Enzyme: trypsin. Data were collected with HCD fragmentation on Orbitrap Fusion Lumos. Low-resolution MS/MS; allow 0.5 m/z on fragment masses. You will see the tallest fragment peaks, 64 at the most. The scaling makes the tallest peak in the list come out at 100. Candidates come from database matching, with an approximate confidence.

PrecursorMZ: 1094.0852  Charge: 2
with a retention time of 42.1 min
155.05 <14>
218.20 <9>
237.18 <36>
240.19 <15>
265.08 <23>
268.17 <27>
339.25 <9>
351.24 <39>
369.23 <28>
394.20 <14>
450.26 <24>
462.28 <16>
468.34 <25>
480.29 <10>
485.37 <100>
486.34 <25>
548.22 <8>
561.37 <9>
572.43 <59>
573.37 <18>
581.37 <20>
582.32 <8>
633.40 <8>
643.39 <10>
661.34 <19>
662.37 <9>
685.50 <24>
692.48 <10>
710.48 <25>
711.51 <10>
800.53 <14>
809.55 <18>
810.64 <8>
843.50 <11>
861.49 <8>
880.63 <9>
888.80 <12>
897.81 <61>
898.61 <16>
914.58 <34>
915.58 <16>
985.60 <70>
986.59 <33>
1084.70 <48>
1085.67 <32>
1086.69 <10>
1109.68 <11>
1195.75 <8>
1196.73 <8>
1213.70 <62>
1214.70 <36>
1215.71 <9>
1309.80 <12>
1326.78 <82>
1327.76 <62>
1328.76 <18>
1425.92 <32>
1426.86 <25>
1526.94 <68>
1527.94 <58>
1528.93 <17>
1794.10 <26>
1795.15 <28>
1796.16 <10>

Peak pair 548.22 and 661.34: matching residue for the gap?
The separation is 113.12, consistent with leucine or isoleucine (L/I) at residue mass 113.08.

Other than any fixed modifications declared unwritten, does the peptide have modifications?
No modification to report.

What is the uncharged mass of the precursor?
2186.156 Da, which is the difference m/z − 1.00728 multiplied by 2.

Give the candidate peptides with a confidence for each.
* TYEPGITVLEVANDISPGLAK | confident, 99%

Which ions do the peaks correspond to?
y2 +AK: 218.20
y5 +PGL: 485.37
y6 +S: 572.43
y7 +I: 685.50
y8 +D: 800.53
y9 +N: 914.58
y10 +A: 985.60
y11 +V: 1084.70
y12 +E: 1213.70
y13 +L: 1326.78
y14 +V: 1425.92
y15 +T: 1526.94
y18 +PGI: 1794.10
y18^2: 897.81
b2 +TY: 265.08
b3 +E: 394.20
b5 +PG: 548.22
b6 +I: 661.34
b8 +TV: 861.49
y5-NH3: 468.34
y12-H2O: 1195.75
y12-NH3: 1196.73
y13-NH3: 1309.80
y18-H2O^2: 888.80
b6-H2O: 643.39
b8-H2O: 843.50
a2: 237.18
a6: 633.40
y5 13C: 486.34
y6 13C: 573.37
b6 13C: 662.37
y9 13C: 915.58
y10 13C: 986.59
y12 13C: 1214.70
y13 13C: 1327.76
y14 13C: 1426.86
y15 13C: 1527.94
y18 13C: 1795.15

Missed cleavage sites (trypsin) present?
Missed cleavages: none.

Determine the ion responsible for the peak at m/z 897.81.
It is y18^2 at m/z 897.81: the last 18 residues (PGITVLEVANDISPGLAK), charge 2+.

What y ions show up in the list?
y2, y5, y6, y7, y8, y9, y10, y11, y12, y13, y14, y15 and y18.